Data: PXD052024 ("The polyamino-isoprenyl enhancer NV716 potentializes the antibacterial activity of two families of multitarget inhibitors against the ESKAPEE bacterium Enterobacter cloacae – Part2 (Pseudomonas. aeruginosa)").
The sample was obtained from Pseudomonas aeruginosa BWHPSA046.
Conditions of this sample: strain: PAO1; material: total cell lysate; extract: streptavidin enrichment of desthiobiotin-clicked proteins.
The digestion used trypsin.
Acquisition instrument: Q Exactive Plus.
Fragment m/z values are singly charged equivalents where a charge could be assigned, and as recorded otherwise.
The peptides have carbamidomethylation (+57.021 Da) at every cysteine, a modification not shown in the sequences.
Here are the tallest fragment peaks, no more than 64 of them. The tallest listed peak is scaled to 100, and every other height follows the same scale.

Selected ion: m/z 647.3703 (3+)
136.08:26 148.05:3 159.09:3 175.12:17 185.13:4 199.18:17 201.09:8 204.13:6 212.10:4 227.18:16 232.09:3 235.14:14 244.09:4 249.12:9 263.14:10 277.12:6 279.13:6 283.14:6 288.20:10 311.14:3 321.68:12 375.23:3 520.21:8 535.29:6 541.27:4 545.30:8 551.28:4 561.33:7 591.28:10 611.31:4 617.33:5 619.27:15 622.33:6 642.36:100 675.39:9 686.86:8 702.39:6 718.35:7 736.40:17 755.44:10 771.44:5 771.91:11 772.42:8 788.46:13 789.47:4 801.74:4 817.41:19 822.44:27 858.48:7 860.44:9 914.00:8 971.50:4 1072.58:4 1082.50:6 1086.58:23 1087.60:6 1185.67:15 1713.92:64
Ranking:
* LLAFRPGTTEVIPGLAER [90%]
Modified residues: none
Elemental formula: C88H146N24O25
Monoisotopic mass: 1939.0891 Da
Cleavages seen: 7 of 17
Observed mass: 1939.089 Da
Fragment annotation: 175.12 y1, 185.13 internal LA, 199.18 a2, 201.09 internal AE, 227.18 b2, 321.68 y6(2+), 535.29 b10-NH3(2+), 545.30 y5, 642.36 y6, 755.44 y7, 914.00 y17(2+), 1086.58 b10, 1185.67 b11, 1713.92 y16